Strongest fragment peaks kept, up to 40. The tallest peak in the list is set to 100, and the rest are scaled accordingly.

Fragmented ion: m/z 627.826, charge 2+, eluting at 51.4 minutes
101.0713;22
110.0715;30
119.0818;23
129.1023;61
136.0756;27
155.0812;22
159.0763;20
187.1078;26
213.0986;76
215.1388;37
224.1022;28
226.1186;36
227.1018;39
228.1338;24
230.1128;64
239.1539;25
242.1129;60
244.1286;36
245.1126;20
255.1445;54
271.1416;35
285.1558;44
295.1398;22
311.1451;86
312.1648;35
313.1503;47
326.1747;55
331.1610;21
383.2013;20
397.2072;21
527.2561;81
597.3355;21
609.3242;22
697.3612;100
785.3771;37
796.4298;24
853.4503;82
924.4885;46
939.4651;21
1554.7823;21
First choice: ASTAAGVAVGSAVGH
Confidence: 99%
Calculated monoisotopic mass: 1253.6364 Da
Bonds covered: 9 of 14
Protein: Coiled-coil-helix-coiled-coil-helix domain containing 10 (Chchd10, Q7TNL9)
Peak identities:
y8 697.3612
y10 853.4503
y6 527.2561
y2 213.0986
b3-18 242.1129
b4-18 313.1503
y11 924.4885
int TAA 244.1286
int TAA-18 226.1186
y3 312.1648
immonium H 110.0715
y9 796.4298
int AGV 228.1338
b4 331.1610
y4 383.2013
b2 159.0763

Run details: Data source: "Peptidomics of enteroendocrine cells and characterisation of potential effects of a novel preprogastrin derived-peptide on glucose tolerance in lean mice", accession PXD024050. The material is from Mus musculus. Digestion protocol: none (no protease). Instrument: Q Exactive.